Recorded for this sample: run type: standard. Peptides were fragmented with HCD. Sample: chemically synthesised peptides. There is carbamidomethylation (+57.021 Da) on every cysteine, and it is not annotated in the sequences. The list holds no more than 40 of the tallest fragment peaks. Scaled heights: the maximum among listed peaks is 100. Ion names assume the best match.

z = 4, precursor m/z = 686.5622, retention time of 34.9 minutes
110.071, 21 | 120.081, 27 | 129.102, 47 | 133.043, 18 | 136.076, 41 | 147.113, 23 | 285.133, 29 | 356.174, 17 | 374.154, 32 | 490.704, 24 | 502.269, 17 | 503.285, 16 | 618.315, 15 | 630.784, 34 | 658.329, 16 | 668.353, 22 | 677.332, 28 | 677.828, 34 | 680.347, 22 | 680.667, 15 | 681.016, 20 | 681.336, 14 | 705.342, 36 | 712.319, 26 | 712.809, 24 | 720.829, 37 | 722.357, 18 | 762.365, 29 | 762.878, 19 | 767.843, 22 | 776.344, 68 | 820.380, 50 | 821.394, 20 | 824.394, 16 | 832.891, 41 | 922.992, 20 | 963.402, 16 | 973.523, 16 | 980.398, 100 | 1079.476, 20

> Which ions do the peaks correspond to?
{"y1": 147.113, "y4": 503.285, "y5": 618.315, "y6": 705.342, "y7": 820.380, "y8": 980.398, "y8 2+": 490.704, "y9": 1079.476, "b2": 285.133, "b3": 356.174, "b11 2+": 630.784, "b12 2+": 712.319, "b13 2+": 776.344, "b14 2+": 832.891, "y1-H2O": 129.102, "b13-NH3 2+": 767.843, "Imm-H": 110.071, "Imm-F": 120.081, "Imm-C(cam)": 133.043, "Imm-Y": 136.076}

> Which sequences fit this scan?
FHALSGKNMCNYQLVCDSDENLK
Estimated confidence: 99%

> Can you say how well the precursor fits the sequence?
A theoretical m/z of 686.5623 puts the error at -0.1 ppm.

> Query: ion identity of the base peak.
The signal at m/z 980.398 is annotated y8: the last 8 residues (CDSDENLK), charge 1+.

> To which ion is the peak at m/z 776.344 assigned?
The ion b13 2+ accounts for m/z 776.344: the first 13 residues (FHALSGKNMCNYQ), charge 2+.